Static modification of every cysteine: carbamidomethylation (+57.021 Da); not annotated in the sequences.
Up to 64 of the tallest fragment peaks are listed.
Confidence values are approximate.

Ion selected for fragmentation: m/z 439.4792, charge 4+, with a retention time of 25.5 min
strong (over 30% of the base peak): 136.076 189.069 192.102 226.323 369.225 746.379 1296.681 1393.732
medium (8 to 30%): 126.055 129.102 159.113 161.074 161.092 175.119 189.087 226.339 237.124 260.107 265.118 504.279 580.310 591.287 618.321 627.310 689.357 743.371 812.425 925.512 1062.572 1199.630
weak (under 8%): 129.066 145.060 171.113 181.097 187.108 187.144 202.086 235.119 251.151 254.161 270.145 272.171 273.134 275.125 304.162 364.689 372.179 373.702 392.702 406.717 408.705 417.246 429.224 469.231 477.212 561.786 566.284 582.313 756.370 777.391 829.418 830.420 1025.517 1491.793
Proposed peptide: YTPPPHHLGKEEPRP
ID confidence: very strong
Mods: none
Precursor error: -1.3 ppm
Matched intensity: 35%
Order not fixed by the main ion series: Y1-T2, G9-K10, R14-P15
Ion assignments: 136.076 imm Y, 1393.732 y12, 1296.681 y11, 369.225 y3, 237.124 a2, 1062.572 y9, 1199.630 y10, 812.425 y7, 627.310 y5, 925.512 y8, 265.118 b2, 406.717 y7²⁺, 429.224 int PPPH, 566.284 int PPPHH, 469.231 int PPHH, 254.161 y2-H2O, 272.171 y2, 372.179 int PHH, 582.313 int PPHHL
Probable second peptide in the scan: MGANSLER (2+, m/z 439.21): 175.119 y1, 189.069 b2, 260.107 b3, 304.162 y2, 417.246 y3, 504.279 y4, 618.321 y5, 689.357 y6, 746.379 y7

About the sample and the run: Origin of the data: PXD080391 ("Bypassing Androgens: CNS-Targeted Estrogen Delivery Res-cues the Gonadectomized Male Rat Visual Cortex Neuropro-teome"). The sample material stems from Rattus norvegicus. The peptides result from digestion with trypsin. Spectrometer: Orbitrap Exploris 480.